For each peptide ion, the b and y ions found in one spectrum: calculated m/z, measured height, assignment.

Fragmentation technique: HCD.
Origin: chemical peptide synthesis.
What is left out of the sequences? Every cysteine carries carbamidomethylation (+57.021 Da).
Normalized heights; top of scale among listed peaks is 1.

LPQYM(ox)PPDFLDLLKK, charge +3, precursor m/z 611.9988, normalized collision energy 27
593.348  1.000 y10^2
649.301  0.635 b5
616.403  0.470 y5
860.953  0.351 y14^2
211.144  0.316 b2
147.113  0.283 y1
438.781  0.278 y7^2
958.434  0.259 b8
666.865  0.207 y11^2
1088.635  0.187 y9
812.426  0.186 y13^2
1105.502  0.174 b9
729.487  0.174 y6
748.397  0.155 y12^2
502.266  0.128 b4
339.203  0.124 b3
501.376  0.111 y4
275.208  0.109 y2
365.247  0.105 y6^2

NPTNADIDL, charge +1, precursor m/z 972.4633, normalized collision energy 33
212.103  1.000 b2
613.258  0.946 b6
313.151  0.769 b3
498.231  0.497 b5

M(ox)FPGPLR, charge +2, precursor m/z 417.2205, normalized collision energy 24
539.330  1.000 y5
270.169  0.156 y5^2
295.111  0.148 b2
442.277  0.057 y4
686.398  0.030 y6
385.256  0.019 y3
175.119  0.019 y1
392.164  0.009 b3
343.703  0.006 y6^2
449.185  0.002 b4
288.203  0.002 y2
659.322  0.001 b6